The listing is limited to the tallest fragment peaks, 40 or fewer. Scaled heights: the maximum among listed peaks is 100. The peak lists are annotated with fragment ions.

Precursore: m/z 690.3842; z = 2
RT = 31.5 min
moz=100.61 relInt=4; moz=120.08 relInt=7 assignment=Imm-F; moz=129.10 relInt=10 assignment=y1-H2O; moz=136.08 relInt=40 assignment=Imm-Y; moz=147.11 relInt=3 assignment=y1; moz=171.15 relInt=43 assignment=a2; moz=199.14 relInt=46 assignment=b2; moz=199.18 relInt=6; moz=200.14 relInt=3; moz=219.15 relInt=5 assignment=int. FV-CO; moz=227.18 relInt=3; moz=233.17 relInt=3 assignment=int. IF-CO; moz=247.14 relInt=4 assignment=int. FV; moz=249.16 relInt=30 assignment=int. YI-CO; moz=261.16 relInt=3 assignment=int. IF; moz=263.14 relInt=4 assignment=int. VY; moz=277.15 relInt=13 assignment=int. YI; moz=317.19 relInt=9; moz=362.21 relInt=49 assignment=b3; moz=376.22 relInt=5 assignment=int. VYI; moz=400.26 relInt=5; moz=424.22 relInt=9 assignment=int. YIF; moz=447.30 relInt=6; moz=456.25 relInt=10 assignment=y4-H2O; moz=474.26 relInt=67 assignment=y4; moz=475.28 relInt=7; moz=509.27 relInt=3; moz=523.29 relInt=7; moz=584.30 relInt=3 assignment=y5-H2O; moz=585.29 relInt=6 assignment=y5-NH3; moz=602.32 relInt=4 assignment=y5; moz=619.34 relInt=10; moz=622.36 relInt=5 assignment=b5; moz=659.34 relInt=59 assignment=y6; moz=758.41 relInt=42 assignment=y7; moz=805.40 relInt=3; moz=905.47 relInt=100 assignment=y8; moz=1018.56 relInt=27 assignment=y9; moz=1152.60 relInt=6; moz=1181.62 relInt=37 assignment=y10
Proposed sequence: VVYIFVGQPTEK, probability 99%
Calculated mass: 1378.7497 Da | Explained intensity: 90% | Protein match: Biopolymer transport protein ExbD/TolR (Celly_1829, F0RC18) | Measured neutral mass: 1378.754 Da

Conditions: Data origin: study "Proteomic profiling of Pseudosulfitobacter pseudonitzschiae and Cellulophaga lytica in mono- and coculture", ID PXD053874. Organisms in this study: Cellulophaga lytica and Pseudosulfitobacter pseudonitzschiae. Conditions of this sample: material: cells from agar colonies; medium: RMAR agar (1.2% agar). enzyme=trypsin. Setup: Orbitrap Exploris 480, HCD.